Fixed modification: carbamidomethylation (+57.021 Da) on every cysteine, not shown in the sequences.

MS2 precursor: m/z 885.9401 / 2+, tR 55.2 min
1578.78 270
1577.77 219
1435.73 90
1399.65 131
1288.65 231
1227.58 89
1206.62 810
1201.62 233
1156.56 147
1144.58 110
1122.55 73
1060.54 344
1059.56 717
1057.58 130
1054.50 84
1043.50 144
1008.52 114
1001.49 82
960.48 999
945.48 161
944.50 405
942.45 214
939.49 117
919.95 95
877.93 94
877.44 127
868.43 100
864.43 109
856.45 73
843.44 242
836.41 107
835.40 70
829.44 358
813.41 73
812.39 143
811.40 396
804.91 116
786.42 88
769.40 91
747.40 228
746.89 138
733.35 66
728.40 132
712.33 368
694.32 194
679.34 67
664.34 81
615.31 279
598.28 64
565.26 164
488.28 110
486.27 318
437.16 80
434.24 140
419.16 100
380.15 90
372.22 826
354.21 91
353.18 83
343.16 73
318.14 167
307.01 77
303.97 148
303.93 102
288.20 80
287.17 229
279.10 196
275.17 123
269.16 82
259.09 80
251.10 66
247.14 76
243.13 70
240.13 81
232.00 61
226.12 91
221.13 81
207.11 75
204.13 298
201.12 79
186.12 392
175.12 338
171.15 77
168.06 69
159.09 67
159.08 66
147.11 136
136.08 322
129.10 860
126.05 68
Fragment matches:
- y1-H2O, 129.10
- imm(Y), 136.08
- y1, 147.11
- int(TG), 159.08
- y2-H2O, 186.12
- y2, 204.13
- int(PAG), 226.12
- int(IE), 243.13
- int(FV), 247.14
- a2, 251.10
- int(TGK-H2O), 269.16
- y3, 275.17
- b2, 279.10
- int(TGK), 287.17
- y4-H2O, 354.21
- y4, 372.22
- b3, 380.15
- b4-H2O, 419.16
- int(TGKF), 434.24
- b4, 437.16
- y5, 486.27
- b5, 565.26
- y6-NH3, 598.28
- y6, 615.31
- b6-H2O, 694.32
- b6, 712.33
- y7, 728.40
- y14++, 746.89
- y14++ isotope, 747.40
- b7, 811.40
- y8, 829.44
- prec-NH3++, 877.44
- b8, 942.45
- y9, 960.48
- y10, 1059.56
- b10, 1156.56
- y11, 1206.62
- b12, 1399.65
Likeliest peptide: YDTGKFVMTIENPAGK (confidence 99%)
Calculated mass: 1769.8658 Da; Precursor error: -0.1 ppm; Intensity explained: 61%; Bonds covered: 14 of 15; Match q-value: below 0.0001; Source protein: Titin (Ttn, A2ASS6)

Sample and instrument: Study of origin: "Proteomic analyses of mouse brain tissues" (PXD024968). The biological source of the sample is Mus musculus. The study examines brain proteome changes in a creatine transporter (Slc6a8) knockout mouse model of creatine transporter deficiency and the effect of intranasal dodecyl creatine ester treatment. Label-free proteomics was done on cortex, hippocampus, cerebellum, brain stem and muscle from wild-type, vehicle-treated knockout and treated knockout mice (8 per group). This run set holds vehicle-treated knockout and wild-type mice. The peptides come from proteins digested with trypsin. Note that the data were acquired on Q Exactive HF with HCD fragmentation.